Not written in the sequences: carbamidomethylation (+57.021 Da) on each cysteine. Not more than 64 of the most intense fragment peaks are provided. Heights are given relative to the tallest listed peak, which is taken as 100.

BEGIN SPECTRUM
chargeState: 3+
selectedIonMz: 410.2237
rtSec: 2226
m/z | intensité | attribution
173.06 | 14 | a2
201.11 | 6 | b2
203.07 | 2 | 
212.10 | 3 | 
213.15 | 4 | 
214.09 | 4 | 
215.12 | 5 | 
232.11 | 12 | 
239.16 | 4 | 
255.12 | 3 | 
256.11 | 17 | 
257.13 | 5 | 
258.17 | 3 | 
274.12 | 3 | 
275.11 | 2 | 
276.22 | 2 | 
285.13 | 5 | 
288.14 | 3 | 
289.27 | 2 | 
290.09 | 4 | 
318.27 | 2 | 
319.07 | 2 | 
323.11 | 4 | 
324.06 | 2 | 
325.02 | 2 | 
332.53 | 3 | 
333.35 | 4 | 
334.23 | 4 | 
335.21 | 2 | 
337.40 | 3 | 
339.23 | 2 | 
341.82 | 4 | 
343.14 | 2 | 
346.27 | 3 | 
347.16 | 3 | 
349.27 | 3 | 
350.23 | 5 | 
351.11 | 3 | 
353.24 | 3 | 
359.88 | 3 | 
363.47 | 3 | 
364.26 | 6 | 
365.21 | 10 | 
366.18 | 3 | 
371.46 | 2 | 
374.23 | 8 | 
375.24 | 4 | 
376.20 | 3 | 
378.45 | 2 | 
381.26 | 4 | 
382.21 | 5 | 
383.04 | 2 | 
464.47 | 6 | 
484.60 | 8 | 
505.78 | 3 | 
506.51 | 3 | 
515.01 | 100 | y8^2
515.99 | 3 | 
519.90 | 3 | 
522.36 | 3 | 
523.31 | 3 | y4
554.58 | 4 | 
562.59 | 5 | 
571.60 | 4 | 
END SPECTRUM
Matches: {"SLTLYKDFNK": "likely, 80%", "anything else": "unlikely, 20%"}

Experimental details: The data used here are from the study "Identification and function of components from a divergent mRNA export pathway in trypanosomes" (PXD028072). Organism: Trypanosoma cruzi Dm28c. Recorded for this sample: strain: Dm28c; genotype: wild type. The protein sample was treated with trypsin for digestion. Instrument | LTQ Orbitrap XL ETD. Fragment tolerance: 0.5 m/z.